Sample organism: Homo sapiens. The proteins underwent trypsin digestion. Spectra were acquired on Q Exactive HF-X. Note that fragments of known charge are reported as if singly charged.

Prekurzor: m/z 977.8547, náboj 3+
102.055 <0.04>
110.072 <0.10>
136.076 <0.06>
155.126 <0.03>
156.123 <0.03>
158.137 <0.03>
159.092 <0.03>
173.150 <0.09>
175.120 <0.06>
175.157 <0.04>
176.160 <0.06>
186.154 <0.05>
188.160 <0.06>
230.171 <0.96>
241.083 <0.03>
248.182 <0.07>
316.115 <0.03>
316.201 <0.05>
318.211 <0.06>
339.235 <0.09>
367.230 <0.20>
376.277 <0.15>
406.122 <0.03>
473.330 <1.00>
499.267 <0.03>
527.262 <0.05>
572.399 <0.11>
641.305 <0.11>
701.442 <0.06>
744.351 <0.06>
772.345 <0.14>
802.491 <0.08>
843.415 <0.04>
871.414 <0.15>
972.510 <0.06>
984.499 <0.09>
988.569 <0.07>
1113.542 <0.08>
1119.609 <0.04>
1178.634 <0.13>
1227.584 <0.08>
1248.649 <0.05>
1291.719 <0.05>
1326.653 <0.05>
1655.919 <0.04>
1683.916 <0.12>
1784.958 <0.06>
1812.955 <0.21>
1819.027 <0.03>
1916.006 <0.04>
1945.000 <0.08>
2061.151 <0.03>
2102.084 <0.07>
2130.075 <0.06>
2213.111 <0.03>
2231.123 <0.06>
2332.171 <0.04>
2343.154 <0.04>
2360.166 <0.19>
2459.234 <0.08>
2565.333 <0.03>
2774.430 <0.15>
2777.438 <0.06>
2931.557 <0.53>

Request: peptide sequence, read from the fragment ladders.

At charge 3+, a precursor m/z of 977.8547 gives a neutral mass of 2930.542 Da.

Reading from the C-terminal end, the y series starts at water plus a proton (19.018):
y1 376.277: +357.259 = K(+229.16)
y2 473.330: +97.053 = P
y3 572.399: +99.069 = V
y4 701.442: +129.043 = E
y5 802.491: +101.049 = T
y6 988.569: +186.078 = W
y7 1119.609: +131.040 = M
y8 1248.649: +129.040 = E
y(n) 1819.027: +570.378 = an open gap
y(n) 2061.151: +242.124 = a gap consistent with E + L/I
y(n) 2565.333: +504.182 = an open gap
Remainder from the last y ion to MH+: 366.22 = H with the terminal +229.16

b ions in order from the N-terminus, measured from a proton (1.007):
b1 367.230: +366.223 = H with the terminal +229.16
b2 527.262: +160.032 = C(+57.02)
b3 641.305: +114.043 = N
b4 772.345: +131.040 = M
b5 871.414: +99.069 = V
b6 984.499: +113.085 = L/I
b7 1113.542: +129.043 = E
b8 1227.584: +114.042 = N
b9 1326.653: +99.069 = V
b10 1683.916: +357.263 = K(+229.16)
b11 1812.955: +129.039 = E
b13 2130.075: +317.120 = a gap consistent with M + W
b14 2231.123: +101.048 = T
b15 2360.166: +129.043 = E
b16 2459.234: +99.068 = V
Going from the last b ion to the whole peptide (MH+ minus water): 454.30 = a gap consistent with K(+229.16) + P

The peptide assignment is (+229.16)-HC(+57.02)NMVLENVK(+229.16)EMWTEVPK(+229.16), for which the calculated mass is 2930.543 Da. Note that the steps do not separate L from I.

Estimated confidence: 0.99
Fragment assignments: 102.055 -> E immonium, 110.072 -> H immonium, 159.092 -> W immonium, 230.171 -> tag ion, 339.235 -> a1, 367.230 -> b1, 376.277 -> y1, 406.122 -> internal C(+57.02)NM, 473.330 -> y2, 499.267 -> a2, 527.262 -> b2, 572.399 -> y3, 641.305 -> b3, 701.442 -> y4, 744.351 -> a4, 772.345 -> b4, 802.491 -> y5, 843.415 -> a5, 871.414 -> b5, 972.510 -> b12++, 984.499 -> b6, 988.569 -> y6, 1113.542 -> b7, 1119.609 -> y7, 1227.584 -> b8, 1248.649 -> y8, 1326.653 -> b9, 1655.919 -> a10, 1683.916 -> b10, 1784.958 -> a11, 1812.955 -> b11, 1819.027 -> y11, 2061.151 -> y13, 2102.084 -> a13, 2130.075 -> b13, 2213.111 -> b14-H2O, 2231.123 -> b14, 2332.171 -> a15, 2343.154 -> b15-NH3, 2360.166 -> b15, 2459.234 -> b16, 2565.333 -> y17, 2931.557 -> p